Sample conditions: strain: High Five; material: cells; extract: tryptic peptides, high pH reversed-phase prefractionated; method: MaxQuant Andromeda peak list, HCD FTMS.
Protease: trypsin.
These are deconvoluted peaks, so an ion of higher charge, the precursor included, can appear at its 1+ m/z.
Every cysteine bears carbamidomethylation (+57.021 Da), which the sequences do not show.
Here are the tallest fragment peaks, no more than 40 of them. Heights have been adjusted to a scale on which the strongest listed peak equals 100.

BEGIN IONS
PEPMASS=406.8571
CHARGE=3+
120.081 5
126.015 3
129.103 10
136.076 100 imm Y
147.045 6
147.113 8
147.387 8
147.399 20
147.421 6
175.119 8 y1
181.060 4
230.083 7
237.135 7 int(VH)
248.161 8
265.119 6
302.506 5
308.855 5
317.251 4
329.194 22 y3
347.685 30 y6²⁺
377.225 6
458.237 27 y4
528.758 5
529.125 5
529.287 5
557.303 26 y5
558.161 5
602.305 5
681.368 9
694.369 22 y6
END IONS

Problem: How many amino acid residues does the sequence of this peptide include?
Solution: Residues: 10.

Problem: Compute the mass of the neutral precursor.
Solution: 1217.549 Da. Working: subtract the proton mass 1.00728 from the m/z, then multiply by 3.

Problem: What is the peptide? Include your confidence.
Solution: {"YM[+15.9949]DVHVEGPR": "99%"}

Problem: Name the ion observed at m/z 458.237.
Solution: It is y4 at m/z 458.237: the last 4 residues (EGPR), charge 1+.